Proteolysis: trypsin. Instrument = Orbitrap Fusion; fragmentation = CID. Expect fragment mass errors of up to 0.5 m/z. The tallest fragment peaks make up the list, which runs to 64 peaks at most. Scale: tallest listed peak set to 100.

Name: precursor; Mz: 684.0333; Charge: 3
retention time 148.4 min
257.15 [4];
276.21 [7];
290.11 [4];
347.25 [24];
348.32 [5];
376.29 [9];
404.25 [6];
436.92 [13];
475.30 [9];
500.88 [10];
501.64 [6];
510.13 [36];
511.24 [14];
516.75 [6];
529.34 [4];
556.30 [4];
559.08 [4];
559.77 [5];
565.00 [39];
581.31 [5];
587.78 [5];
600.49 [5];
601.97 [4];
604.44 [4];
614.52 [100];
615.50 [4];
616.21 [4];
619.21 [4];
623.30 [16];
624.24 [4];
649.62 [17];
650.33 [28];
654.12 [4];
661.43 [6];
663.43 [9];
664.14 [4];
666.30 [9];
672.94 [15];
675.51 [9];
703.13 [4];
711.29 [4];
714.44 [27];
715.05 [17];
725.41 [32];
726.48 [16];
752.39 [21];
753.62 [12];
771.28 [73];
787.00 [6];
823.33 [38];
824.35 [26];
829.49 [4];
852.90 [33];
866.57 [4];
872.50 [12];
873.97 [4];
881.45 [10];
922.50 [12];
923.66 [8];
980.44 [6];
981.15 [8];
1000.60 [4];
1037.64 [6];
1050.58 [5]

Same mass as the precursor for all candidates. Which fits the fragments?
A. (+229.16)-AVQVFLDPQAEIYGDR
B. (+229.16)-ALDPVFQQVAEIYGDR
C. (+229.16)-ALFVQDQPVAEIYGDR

B, that is, (+229.16)-ALDPVFQQVAEIYGDR. In terms of matched b and y ions, the counts are 7 for A, 14 for B and 8 for C.

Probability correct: 99%
Annotated peaks: 290.11 (y2+), 347.25 (y3+), 436.92 (b6++), 500.88 (b7++), 510.13 (y4+), 511.24 (y4+ isotope), 529.34 (b3+), 565.00 (b8++), 614.52 (b9++), 623.30 (y5+), 624.24 (y5+ isotope), 650.33 (b10++), 663.43 (y11++), 714.44 (b11++), 725.41 (b5+), 726.48 (b5+ isotope), 752.39 (y6+), 771.28 (b12++), 823.33 (y7+), 824.35 (y7+ isotope), 852.90 (b13++), 872.50 (b6+), 881.45 (b14++), 922.50 (y8+), 923.66 (y8+ isotope), 1000.60 (b7+), 1050.58 (y9+)